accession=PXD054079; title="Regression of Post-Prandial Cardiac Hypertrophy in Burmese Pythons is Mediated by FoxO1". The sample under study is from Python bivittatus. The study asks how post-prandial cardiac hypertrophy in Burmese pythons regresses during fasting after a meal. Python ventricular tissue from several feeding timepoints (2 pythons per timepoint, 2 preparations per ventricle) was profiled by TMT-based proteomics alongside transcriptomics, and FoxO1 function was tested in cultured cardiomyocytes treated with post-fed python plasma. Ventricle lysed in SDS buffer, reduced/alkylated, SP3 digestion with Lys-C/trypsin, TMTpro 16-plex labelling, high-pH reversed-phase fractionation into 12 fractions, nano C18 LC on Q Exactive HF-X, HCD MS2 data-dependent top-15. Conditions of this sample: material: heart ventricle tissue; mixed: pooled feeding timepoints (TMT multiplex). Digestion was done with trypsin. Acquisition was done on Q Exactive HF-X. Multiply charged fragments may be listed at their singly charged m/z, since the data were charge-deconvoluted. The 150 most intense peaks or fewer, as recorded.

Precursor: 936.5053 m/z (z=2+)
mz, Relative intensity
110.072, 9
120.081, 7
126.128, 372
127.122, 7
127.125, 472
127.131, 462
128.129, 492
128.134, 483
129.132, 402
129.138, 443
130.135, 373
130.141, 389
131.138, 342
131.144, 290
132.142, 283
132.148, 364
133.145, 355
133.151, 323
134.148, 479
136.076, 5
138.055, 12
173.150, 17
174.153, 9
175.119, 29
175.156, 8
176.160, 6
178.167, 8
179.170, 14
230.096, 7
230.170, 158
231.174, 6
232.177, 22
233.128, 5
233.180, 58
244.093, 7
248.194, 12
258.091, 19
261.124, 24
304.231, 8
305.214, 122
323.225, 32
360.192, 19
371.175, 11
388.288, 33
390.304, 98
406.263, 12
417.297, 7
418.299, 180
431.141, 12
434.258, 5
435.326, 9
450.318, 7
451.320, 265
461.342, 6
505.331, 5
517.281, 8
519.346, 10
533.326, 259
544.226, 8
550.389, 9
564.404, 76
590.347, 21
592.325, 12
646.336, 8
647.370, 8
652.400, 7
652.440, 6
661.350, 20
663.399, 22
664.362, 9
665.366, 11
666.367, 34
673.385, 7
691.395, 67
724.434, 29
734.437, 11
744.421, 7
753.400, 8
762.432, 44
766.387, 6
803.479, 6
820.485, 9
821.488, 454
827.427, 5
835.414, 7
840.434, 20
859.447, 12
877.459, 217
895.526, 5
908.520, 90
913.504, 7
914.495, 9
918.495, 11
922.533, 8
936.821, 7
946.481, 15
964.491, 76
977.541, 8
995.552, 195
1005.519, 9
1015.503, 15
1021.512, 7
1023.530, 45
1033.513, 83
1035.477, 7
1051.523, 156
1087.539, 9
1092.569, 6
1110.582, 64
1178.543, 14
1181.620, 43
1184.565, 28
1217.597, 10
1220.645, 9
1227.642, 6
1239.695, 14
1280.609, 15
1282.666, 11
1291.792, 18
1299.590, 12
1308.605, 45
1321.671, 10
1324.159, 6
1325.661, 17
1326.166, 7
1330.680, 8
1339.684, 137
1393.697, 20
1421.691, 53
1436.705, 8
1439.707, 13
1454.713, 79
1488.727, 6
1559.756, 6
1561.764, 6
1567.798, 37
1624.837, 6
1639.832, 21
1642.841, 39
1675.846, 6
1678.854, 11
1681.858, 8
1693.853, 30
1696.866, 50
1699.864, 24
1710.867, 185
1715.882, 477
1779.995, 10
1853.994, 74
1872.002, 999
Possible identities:
1. [TMTpro]-IDGTADSSPC[Carbamidomethyl]LK[TMTpro] (almost certain, 99%)
Mods: a TMTpro tag on the N-terminus, carbamidomethylation on C10 and a TMTpro tag on K12; Molecular formula: C67[13C]14H136N16[15N]4O27S; Calculated monoisotopic mass: 1870.9956 Da; Mass error: +0.3 ppm; Matched intensity: 84%; Bond coverage: 11 of 11; Neutral mass: 1870.996 Da
Fragment ions:
ion	m/z
y1	451.320
y2	564.404
y3	724.434
y4	821.488
y5	908.520
y6	995.552
y7	1110.582
y8	1181.620
y9	1282.666
y10	1339.684
y11	1454.713
b1	418.299
b2	533.326
b3	590.347
b4	691.395
b5	762.432
b6	877.459
b7	964.491
b8	1051.523
b10	1308.605
b11	1421.691
y4-H2O	803.479
y6-H2O	977.541
y7-H2O	1092.569
y10-H2O	1321.671
y11-H2O	1436.705
b4-H2O	673.385
b5-H2O	744.421
b6-H2O	859.447
b7-H2O	946.481
b8-H2O	1033.513
a1	390.304
a2	505.331
a4	663.399
a5	734.437
a8	1023.530
a10	1280.609
a11	1393.697
precursor	1872.002
int. PC[Carbamidomethyl]-CO	230.096
int. PC[Carbamidomethyl]	258.091
int. PC[Carbamidomethyl]L	371.175
tag ion	305.214
reporter ion	126.128
reporter ion	127.122
reporter ion	127.125
reporter ion	127.131
reporter ion	128.129
reporter ion	128.134
reporter ion	129.132
reporter ion	129.138
reporter ion	130.135
reporter ion	130.141
reporter ion	131.138
reporter ion	131.144
reporter ion	132.142
reporter ion	132.148
reporter ion	133.145
reporter ion	133.151
reporter ion	134.148